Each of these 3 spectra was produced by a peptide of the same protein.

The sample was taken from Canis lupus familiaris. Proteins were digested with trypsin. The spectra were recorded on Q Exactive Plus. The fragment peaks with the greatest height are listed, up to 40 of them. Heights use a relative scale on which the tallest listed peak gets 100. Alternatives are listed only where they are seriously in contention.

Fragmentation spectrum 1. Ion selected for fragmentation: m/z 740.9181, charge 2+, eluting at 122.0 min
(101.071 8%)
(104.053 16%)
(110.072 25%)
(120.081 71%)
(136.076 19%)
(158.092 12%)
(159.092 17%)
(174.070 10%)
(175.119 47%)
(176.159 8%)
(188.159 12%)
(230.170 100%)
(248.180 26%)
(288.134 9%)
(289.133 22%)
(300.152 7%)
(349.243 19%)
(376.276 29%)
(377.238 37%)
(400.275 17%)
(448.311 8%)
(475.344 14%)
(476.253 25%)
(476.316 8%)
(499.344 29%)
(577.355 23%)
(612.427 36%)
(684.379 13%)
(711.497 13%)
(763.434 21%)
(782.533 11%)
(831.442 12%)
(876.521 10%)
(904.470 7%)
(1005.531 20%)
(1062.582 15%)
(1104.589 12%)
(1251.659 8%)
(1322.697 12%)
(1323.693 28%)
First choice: (+229.16)-FVTWIEGIMR
Certainty: very strong, 99%
Assigned peaks: [(175.119, "y1"), (904.470, "y7"), (1005.531, "y8"), (1104.589, "y9"), (377.238, "b1"), (577.355, "b3"), (763.434, "b4"), (876.521, "b5"), (1062.582, "b7"), (158.092, "y1-17"), (289.133, "y2-17"), (349.243, "a1"), (448.311, "a2"), (288.134, "int(TW)"), (104.053, "immonium M"), (120.081, "immonium F"), (159.092, "immonium W"), (230.170, "intact tag")]

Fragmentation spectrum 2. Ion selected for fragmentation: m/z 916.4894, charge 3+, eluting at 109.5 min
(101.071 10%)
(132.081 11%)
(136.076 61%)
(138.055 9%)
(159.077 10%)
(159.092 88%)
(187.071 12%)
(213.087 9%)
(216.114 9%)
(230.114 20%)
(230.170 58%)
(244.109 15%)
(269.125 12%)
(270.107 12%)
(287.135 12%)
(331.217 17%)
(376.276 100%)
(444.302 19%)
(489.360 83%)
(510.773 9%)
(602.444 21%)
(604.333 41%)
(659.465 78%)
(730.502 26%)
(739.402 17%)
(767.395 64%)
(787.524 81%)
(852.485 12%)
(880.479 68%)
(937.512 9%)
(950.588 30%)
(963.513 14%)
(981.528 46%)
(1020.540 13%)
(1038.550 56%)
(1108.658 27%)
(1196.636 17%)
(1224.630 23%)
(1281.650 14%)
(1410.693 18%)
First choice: (+229.16)-TLC(+57.02)YITGWGETQGTYGAGLLK(+229.16)
Certainty: very strong, 99%
Assigned peaks: [(376.276, "y1"), (489.360, "y2"), (602.444, "y3"), (659.465, "y4"), (730.502, "y5"), (787.524, "y6"), (950.588, "y7"), (1108.658, "y9"), (331.217, "b1"), (444.302, "b2"), (604.333, "b3"), (767.395, "b4"), (880.479, "b5"), (981.528, "b6"), (1038.550, "b7"), (1224.630, "b8"), (1281.650, "b9"), (1410.693, "b10"), (963.513, "b6-18"), (1020.540, "b7-18"), (739.402, "a4"), (852.485, "a5"), (1196.636, "a8"), (159.077, "int(TG)"), (187.071, "int(GE)"), (216.114, "int(GW-28)"), (230.114, "int(TQ)"), (244.109, "int(GW)"), (269.125, "int(TQG-18)"), (287.135, "int(TQG)"), (101.071, "immonium Q"), (136.076, "immonium Y"), (159.092, "immonium W"), (230.170, "intact tag")]

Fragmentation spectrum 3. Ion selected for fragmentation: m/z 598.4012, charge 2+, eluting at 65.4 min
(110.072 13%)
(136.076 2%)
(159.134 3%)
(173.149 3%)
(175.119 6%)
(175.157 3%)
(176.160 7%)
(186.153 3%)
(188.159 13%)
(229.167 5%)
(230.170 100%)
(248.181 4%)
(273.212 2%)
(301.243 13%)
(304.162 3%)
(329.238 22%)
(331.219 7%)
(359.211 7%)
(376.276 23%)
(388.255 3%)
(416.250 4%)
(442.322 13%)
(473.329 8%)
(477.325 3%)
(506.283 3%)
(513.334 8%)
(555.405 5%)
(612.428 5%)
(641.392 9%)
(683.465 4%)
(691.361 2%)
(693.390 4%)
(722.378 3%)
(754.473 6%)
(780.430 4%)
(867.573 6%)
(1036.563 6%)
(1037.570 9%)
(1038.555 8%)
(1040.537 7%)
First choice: (+229.16)-VILGAHK(+229.16)
Certainty: very strong, 99%
Assigned peaks: [(376.276, "y1"), (513.334, "y2"), (641.392, "y4"), (754.473, "y5"), (329.238, "b1"), (442.322, "b2"), (555.405, "b3"), (612.428, "b4"), (683.465, "b5"), (301.243, "a1"), (110.072, "immonium H"), (230.170, "intact tag")]

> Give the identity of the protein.
Plasminogen (PLG, P80009).

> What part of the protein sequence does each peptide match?
VILGAHK (158-164), TLCYITGWGETQGTYGAGLLK (220-240), FVTWIEGIMR (322-331).

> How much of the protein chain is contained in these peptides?
38 of 333 residues; coverage 11%.